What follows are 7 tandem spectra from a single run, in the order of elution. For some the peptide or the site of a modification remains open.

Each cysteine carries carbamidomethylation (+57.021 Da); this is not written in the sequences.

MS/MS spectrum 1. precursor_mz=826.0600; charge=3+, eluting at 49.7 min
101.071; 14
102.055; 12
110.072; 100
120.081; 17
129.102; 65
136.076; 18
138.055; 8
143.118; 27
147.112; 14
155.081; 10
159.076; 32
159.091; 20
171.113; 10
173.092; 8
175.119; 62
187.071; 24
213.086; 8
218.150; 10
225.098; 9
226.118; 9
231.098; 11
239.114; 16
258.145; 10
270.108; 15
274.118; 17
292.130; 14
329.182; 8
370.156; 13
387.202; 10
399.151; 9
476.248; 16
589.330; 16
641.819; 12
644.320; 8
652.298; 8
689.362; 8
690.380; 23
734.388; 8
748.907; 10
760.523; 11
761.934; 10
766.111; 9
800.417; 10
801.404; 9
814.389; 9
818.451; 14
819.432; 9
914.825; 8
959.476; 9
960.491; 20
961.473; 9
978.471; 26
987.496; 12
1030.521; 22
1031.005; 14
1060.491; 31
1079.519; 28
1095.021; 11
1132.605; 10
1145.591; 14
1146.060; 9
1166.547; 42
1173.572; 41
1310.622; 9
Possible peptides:
#1 DATESTARVELHSTCQTISVDR | confident, 99%
Theoretical neutral mass: 2475.1660 Da
Protein's organism: Homo sapiens
Measured neutral mass: 2475.158 Da
Stretches of unproven order: D1-A2, S5-E10, S19-D21
Marked peaks: 101.071: immonium Q, 102.055: immonium E, 110.072: immonium H, 155.081: internal AT-H2O, 159.076: a2, 173.092: internal AT, 175.119: y1, 187.071: b2, 213.086: internal TE-H2O, 225.098: internal HS, 231.098: internal TE, 270.108: b3-H2O, 399.151: b4-H2O, 476.248: y4, 589.330: y5, 652.298: y11^2, 690.380: y6, 800.417: y7-H2O, 801.404: y7-NH3, 814.389: y14-NH3^2, 818.451: y7, 978.471: y8, 1030.521: y18^2, 1060.491: b10, 1079.519: y9, 1095.021: y19^2, 1166.547: y10, 1173.572: b11, 1310.622: b12

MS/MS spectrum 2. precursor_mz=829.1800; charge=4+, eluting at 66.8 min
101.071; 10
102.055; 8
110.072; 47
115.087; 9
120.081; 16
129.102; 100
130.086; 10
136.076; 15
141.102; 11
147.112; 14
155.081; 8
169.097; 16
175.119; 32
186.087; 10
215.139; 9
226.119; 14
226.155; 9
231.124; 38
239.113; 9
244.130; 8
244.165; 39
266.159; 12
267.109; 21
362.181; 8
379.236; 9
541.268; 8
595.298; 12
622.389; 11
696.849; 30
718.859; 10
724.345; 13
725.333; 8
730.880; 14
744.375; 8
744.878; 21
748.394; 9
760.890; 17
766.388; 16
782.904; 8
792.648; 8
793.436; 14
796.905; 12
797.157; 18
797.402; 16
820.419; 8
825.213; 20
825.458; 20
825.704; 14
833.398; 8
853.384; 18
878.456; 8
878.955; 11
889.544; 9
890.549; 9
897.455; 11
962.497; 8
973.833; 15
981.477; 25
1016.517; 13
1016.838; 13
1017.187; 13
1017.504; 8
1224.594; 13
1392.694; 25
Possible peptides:
#1 KHELLNSTREDLQLDKPASGVKEEWYAR isolated at M+1 | probable, 85%
#2 anything else | unlikely, 15%
Theoretical neutral mass: 3311.6899 Da
Protein's organism: Homo sapiens
Measured neutral mass: 3312.691 Da (M+1 peak)
Stretches of unproven order: E3-T8, R9-Q13, L14-D15, P17-A18, S19-V21, W25-A27
Marked peaks: 101.071: immonium Q, 102.055: immonium E, 110.072: immonium H, 136.076: immonium Y, 175.119: y1, 226.119: internal SGV-H2O, 244.130: internal SGV, 266.159: b2, 595.298: y4, 696.849: y12^2, 724.345: y5, 760.890: y13^2, 782.904: b13^2, 796.905: y27^4, 797.157: y27^4 13C, 797.402: y20^3, 853.384: y6, 981.477: y7, 1016.517: y26^3, 1224.594: y10, 1392.694: y12

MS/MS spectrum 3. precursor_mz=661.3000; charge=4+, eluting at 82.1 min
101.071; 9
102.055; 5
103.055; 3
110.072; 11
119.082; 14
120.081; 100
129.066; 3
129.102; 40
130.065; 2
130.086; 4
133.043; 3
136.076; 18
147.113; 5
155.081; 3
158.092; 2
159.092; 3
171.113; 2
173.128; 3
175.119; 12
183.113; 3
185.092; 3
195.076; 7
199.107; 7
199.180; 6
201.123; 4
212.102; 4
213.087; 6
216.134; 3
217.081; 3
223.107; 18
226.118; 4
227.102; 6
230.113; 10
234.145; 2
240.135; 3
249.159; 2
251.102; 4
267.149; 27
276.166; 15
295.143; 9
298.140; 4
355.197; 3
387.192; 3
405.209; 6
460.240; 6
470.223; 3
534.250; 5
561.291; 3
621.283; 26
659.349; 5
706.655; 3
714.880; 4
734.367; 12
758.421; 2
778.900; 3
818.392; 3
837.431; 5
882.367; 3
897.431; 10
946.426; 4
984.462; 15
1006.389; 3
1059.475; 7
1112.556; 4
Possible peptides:
#1 FFTQ(deam)PEKDFCNDKSYISEETR | possible, 60%
#2 FFTQPEKDFCNDKSYISEETR isolated at M+1 | unlikely, 35%
The extra dalton could be deamidation or an isotope peak.
Protein's organism: Homo sapiens
Measured neutral mass: 2641.171 Da
Marked peaks, taking the likeliest candidate: 102.055: immonium E, 120.081: immonium F, 133.043: immonium C(cam), 136.076: immonium Y, 158.092: y1-NH3, 173.128: internal IS-CO, 175.119: y1, 183.113: internal IS-H2O, 199.107: internal Q(deam)P-CO, 201.123: internal IS, 216.134: internal KS, 217.081: internal SE, 223.107: internal SY-CO, 227.102: internal Q(deam)P, 251.102: internal SY, 267.149: a2, 276.166: y2, 295.143: b2, 355.197: internal PEK, 405.209: y3, 470.223: internal PEKD, 534.250: y4, 621.283: y5, 706.655: y17^3, 734.367: y6, 897.431: y7, 946.426: y15^2, 984.462: y8, 1059.475: y17^2, 1112.556: y9

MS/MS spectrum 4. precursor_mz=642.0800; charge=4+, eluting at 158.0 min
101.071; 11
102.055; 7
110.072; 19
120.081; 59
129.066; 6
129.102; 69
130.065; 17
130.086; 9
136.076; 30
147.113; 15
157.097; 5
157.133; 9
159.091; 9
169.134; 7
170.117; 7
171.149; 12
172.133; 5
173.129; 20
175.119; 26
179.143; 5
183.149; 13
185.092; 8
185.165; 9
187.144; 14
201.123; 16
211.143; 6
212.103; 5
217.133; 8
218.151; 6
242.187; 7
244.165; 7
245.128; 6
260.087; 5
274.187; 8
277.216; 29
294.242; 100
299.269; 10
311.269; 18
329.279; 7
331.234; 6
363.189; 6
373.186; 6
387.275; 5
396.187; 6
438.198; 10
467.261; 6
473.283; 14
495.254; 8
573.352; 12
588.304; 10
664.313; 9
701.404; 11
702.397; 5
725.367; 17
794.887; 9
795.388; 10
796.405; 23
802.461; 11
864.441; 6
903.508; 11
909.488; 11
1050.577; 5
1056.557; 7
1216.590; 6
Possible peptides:
#1 LSDGSLKLYPFQCFLAHDQAVR | confident, 99%
Theoretical neutral mass: 2564.2846 Da
Protein's organism: Homo sapiens
Measured neutral mass: 2564.291 Da
Stretches of unproven order: L1-S2, D3-Y9, P10-Q12, Q19-A20
Marked peaks: 101.071: immonium Q, 110.072: immonium H, 120.081: immonium F, 136.076: immonium Y, 173.129: a2, 175.119: y1, 201.123: b2, 260.087: internal SDG, 274.187: y2, 363.189: y6^2, 373.186: internal PFQ, 473.283: y4, 588.304: y5, 664.313: y11-NH3^2, 725.367: y6, 794.887: y13^2, 795.388: y13^2 13C, 796.405: y7, 909.488: y8, 1056.557: y9, 1216.590: y10

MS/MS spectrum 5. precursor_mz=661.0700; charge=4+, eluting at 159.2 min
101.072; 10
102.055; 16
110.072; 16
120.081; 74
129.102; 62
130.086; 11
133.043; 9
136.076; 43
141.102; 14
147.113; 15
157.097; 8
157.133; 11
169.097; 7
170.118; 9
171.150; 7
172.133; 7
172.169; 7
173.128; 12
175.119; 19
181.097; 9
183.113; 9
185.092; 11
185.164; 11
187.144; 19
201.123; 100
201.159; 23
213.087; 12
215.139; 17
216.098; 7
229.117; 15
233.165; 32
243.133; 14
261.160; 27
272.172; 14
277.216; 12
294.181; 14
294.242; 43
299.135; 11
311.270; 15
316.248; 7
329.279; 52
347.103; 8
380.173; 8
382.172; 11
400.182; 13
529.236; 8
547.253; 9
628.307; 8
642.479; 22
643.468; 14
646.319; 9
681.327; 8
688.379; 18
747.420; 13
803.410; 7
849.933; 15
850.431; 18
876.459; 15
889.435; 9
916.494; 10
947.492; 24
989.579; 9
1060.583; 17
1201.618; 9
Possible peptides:
#1 DLPSN(deam)TFVLEYCGEVLDHKEFK | possible, 60%
#2 DLPSNTFVLEYCGEVLDHKEFK isolated at M+1 | unlikely, 30%
The extra dalton could be deamidation or an isotope peak.
Protein's organism: Homo sapiens
Measured neutral mass: 2640.251 Da
Marked peaks, taking the likeliest candidate: 102.055: immonium E, 110.072: immonium H, 120.081: immonium F, 129.102: y1-H2O, 130.086: y1-NH3, 133.043: immonium C(cam), 136.076: immonium Y, 147.113: y1, 201.123: a2, 229.117: b2, 294.181: y2, 347.103: internal CGE, 681.327: y11^2, 688.379: y5, 803.410: y6, 916.494: y7, 1201.618: y10

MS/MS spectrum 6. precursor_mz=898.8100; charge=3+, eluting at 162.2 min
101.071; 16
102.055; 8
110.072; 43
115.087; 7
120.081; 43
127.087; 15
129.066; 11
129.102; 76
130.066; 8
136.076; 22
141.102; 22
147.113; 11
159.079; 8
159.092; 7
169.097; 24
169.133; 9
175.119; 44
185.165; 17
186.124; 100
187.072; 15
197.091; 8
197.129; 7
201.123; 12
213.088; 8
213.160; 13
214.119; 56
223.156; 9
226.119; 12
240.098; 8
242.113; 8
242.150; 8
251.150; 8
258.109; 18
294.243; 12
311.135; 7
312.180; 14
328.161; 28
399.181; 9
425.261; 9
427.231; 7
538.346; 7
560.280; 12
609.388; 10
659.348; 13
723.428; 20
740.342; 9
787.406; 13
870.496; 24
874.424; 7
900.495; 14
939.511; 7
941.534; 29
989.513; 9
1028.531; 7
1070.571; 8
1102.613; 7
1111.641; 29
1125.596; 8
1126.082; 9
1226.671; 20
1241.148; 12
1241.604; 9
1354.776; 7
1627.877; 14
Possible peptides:
#1 NVNVQNFHISWKDGLAFNALIHR isolated at M+1 | likely, 80%
#2 NVNVQN(deam)FHISWKDGLAFNALIHR | unlikely, 10%
Protein's organism: Homo sapiens
Measured neutral mass: 2693.408 Da (M+1 peak)
Marked peaks, taking the likeliest candidate: 101.071: immonium Q, 110.072: immonium H, 120.081: immonium F, 159.092: immonium W, 175.119: y1, 186.124: a2, 197.091: b2-NH3, 201.123: internal IS, 214.119: b2, 223.156: internal HI-CO, 242.150: internal GLA, 251.150: internal HI, 311.135: b3-NH3, 312.180: y2, 328.161: b3, 399.181: internal NFH, 425.261: y3, 427.231: b4, 538.346: y4, 609.388: y5, 723.428: y6, 870.496: y7, 939.511: y16^2, 941.534: y8, 1111.641: y10, 1125.596: y19-NH3^2, 1126.082: b20-H2O^2, 1226.671: y11, 1354.776: y12, 1627.877: y14

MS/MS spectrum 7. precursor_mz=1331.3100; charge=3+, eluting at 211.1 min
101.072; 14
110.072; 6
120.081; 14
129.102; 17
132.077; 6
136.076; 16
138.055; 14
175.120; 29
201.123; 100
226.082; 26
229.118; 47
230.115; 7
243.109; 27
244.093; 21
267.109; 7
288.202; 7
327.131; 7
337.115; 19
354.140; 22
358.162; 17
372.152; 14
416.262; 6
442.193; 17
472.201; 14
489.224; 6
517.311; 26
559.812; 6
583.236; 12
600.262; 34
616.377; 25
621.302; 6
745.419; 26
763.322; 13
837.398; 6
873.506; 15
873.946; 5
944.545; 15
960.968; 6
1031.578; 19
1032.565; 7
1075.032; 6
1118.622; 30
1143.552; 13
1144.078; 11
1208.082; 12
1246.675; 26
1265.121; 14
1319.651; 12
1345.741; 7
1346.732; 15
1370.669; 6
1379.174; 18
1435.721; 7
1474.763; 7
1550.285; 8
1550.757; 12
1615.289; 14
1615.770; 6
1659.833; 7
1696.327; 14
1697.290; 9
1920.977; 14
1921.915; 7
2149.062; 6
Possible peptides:
#1 DIENQYETQITQIEHEVSSSGQEVQSSAKEVTQLR isolated at M+1 | probable, 85%
#2 anything else | unlikely, 15%
Theoretical neutral mass: 3989.9090 Da
Protein's organism: Homo sapiens
Measured neutral mass: 3990.908 Da (M+1 peak)
Stretches of unproven order: D1-I2, T8-Q9, T11-I13, E16-V17, G21-Q22
Marked peaks: 101.072: immonium Q, 110.072: immonium H, 136.076: immonium Y, 175.120: y1, 201.123: a2, 226.082: internal EN-H2O, 229.118: b2, 230.115: internal TQ, 243.109: internal NQ, 244.093: internal EN, 267.109: internal EH, 288.202: y2, 354.140: internal ENQ-H2O, 358.162: b3, 372.152: internal ENQ, 416.262: y3, 472.201: b4, 517.311: y4, 559.812: y10^2, 583.236: b5-NH3, 600.262: b5, 616.377: y5, 745.419: y6, 763.322: b6, 873.506: y7, 873.946: y16^2, 944.545: y8, 960.968: y18^2, 1031.578: y9, 1075.032: y20^2, 1118.622: y10, 1143.552: y21^2, 1208.082: y22^2, 1246.675: y11, 1319.651: y24-H2O^2, 1345.741: y12, 1370.669: y25-NH3^2, 1379.174: y25^2, 1435.721: y26^2, 1474.763: y13, 1550.285: y28^2, 1659.833: y15, 1696.327: y30^2, 1920.977: y18, 2149.062: y20

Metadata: Taxonomy: Homo sapiens. Conditions of this sample: material: peripheral blood mononuclear cells; treatment: inflammatory stimulation; extract: nuclear proteins; method: Q Exactive LC-MS/MS. Digestion was done with trypsin. Fragmentation mode: HCD.